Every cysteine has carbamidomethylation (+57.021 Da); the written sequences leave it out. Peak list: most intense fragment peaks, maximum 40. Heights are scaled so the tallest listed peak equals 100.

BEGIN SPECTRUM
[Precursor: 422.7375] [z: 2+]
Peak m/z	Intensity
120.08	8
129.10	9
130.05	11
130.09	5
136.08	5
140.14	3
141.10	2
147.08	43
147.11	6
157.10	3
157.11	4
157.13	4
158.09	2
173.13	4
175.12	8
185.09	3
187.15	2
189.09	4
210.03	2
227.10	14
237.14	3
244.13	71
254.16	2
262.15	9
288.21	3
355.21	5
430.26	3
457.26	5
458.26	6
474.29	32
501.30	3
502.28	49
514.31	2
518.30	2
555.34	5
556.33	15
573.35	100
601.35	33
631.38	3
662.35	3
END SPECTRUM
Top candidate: RPTFVPQ (prob. 0.98)
Calculated monoisotopic mass: 843.4603 Da | Precursor error: +0.2 ppm | Explained intensity: 74% | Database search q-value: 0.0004 | Protein's organism: Homo sapiens | Precursor neutral mass: 843.460 Da
Fragment ions: imm. F = 120.08 | y1-NH3 = 130.05 | y1 = 147.08 | y2-NH3 = 227.10 | b2-NH3 = 237.14 | y2 = 244.13 | b2 = 254.16 | b3 = 355.21 | a4 = 474.29 | b4 = 502.28 | a5 = 573.35 | b5 = 601.35

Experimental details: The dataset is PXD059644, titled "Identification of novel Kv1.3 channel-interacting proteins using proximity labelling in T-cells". The biological source of the sample is Homo sapiens. Recorded for this sample: strain: Jurkat clone E6-1; material: cells; medium: RPMI-1640 with 10% FBS. Proteins were digested with trypsin. For these measurements the instrument was Q Exactive. Peaks come from MaxQuant's processed lists, in which most multiply charged fragments are given as 1+.